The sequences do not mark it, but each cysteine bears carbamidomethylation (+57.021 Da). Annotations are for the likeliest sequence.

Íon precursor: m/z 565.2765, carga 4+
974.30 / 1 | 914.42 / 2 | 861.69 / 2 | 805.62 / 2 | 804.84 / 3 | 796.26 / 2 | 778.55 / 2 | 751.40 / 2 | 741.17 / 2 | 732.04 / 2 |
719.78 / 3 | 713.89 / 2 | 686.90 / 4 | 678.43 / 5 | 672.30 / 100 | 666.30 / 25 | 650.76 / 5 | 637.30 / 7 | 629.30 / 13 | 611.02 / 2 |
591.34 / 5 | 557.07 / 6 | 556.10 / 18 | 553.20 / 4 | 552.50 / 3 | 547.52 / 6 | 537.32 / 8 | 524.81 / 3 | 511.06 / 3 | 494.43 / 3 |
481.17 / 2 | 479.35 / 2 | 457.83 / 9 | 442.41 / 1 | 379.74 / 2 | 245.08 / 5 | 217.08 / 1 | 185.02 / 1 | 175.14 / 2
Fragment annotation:
mz,ion
537.32,y4
629.30,y16(3+)
637.30,y11(2+)
666.30,y17-H2O(3+) or b17(3+)
672.30,y17(3+)
686.90,y12(2+)
732.04,b13-H2O(2+)
741.17,b13(2+)
804.84,b14(2+)
Peptide call: TE[Methyl]ELNREVAGHTEQLQM[Oxidation]SR
Reliability: 0.75
Not ruled out: TEE[Methyl]LNREVAGHTEQLQM[Oxidation]SR (prob. 0.10)
Observed mass: 2257.077 Da

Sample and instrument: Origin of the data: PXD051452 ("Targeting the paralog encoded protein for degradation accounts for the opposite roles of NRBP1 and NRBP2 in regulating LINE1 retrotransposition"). The sample was taken from Homo sapiens. The sample: strain: MCF-7; material: cells; extract: immunoprecipitate, in-gel trypsin digest. Enzyme used for proteolysis: trypsin. Fragment m/z values are accurate only to about 0.5.